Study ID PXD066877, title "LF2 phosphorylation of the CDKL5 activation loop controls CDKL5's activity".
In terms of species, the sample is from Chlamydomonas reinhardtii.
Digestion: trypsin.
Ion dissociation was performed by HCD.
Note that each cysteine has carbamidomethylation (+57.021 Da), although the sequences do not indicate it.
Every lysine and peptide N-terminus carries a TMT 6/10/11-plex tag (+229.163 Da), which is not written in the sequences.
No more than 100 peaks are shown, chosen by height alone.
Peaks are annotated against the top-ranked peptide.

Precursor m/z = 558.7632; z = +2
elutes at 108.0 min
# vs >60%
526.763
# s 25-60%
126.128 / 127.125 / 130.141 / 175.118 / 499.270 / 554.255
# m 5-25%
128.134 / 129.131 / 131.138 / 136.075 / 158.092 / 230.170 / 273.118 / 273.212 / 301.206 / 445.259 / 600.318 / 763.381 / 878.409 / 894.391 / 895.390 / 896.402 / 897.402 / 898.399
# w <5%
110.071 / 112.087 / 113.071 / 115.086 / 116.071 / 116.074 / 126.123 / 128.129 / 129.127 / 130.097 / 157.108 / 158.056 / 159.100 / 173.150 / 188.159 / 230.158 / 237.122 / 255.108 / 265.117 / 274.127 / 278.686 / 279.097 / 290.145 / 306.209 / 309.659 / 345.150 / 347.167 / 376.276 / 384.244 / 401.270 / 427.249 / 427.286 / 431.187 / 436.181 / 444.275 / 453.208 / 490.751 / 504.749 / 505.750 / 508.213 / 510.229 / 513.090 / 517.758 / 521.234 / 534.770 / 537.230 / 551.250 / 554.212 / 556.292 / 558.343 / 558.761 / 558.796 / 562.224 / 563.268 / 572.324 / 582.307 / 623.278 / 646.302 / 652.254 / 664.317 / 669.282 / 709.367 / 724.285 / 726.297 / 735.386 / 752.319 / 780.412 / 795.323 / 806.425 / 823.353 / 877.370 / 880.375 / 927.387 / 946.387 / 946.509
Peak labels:
| m/z | ion |
|---|---|
| 175.118 | y1 |
| 290.145 | y2 |
| 453.208 | y3 |
| 554.255 | y4 |
| 669.282 | y5 |
| 301.206 | b1 |
| 563.268 | b3 |
| 664.317 | b4 |
| 157.108 | y1-H2O |
| 158.092 | y1-NH3 |
| 273.118 | y2-NH3 |
| 436.181 | y3-NH3 |
| 537.230 | y4-NH3 |
| 652.254 | y5-NH3 |
| 752.319 | y6-CH4SO |
| 384.244 | b2-CH4SO |
| 499.270 | b3-CH4SO |
| 600.318 | b4-CH4SO |
| 646.302 | b4-H2O |
| 763.381 | b5-CH4SO |
| 878.409 | b6-CH4SO |
| 273.212 | a1 |
| 526.763 | prec-CH4SO++ |
| 558.761 | prec++ |
| 112.087 | imm(R-NH3) |
| 136.075 | imm(Y) |
| 230.170 | cleaved tag |
| 126.123 | reporter |
| 126.128 | reporter |
| 127.125 | reporter |
| 128.129 | reporter |
| 128.134 | reporter |
| 129.127 | reporter |
| 129.131 | reporter |
| 130.141 | reporter |
| 131.138 | reporter |
Ranking: {"AM[Oxidation]DTYDR": "99%"}
Molecular formula: C43[13C]4H74N11[15N]O17S | Precursor mass error: -0.1 ppm | Bonds covered: 6 of 6 | Measured neutral mass: 1115.512 Da | Residues whose order the peaks leave open: none